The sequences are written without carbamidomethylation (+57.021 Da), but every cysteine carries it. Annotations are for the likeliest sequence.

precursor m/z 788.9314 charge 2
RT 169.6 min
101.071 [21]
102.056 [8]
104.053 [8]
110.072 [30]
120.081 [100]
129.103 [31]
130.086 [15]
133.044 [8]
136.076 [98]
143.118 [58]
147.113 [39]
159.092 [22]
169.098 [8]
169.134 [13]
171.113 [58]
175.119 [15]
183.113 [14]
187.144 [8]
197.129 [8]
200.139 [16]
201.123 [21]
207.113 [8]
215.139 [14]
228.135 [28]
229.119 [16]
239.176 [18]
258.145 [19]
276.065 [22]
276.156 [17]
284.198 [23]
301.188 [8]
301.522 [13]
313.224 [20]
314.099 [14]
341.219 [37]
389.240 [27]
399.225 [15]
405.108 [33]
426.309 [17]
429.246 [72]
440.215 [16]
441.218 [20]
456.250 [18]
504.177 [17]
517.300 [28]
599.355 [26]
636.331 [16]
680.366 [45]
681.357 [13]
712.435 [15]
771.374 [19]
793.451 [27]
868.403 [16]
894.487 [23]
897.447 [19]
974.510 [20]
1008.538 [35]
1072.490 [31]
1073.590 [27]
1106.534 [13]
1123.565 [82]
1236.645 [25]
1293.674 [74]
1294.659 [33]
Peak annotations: 147.113 is y(1) | 276.156 is y(2) | 389.240 is y(3) | 517.300 is y(4) | 680.366 is y(5) | 793.451 is y(6) | 894.487 is y(7) | 1008.538 is y(8) | 1123.565 is y(9) | 1236.645 is y(10) | 1293.674 is y(11) | 171.113 is b(2) | 284.198 is b(3) | 341.219 is b(4) | 129.103 is y(1)-H2O | 130.086 is y(1)-NH3 | 258.145 is y(2)-H2O | 1106.534 is y(9)-NH3 | 143.118 is a(2) | 313.224 is a(4) | 187.144 is TL-CO internal | 197.129 is TL-H2O internal | 201.123 is LD-CO internal | 215.139 is TL internal | 229.119 is LD internal | 399.225 is LGLD internal | 101.071 is imm Q | 102.056 is imm E | 136.076 is imm Y
Call: GLLGLDNTLYQIEK [almost certain]
PTMs: none
Mass error: -1.6 ppm
Protein match: Kinesin family member 16B (KIF16B, A0A8V0ZF28)
Species: Gallus gallus
Measured neutral mass: 1575.848 Da
Order not fixed by the main ion series: G1-L2

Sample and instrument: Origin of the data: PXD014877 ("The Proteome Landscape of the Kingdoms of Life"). Conditions of this sample: organism: Gallus gallus; fraction: high-pH fraction 7. The proteins underwent trypsin digestion. Run on Q Exactive, fragmented with HCD.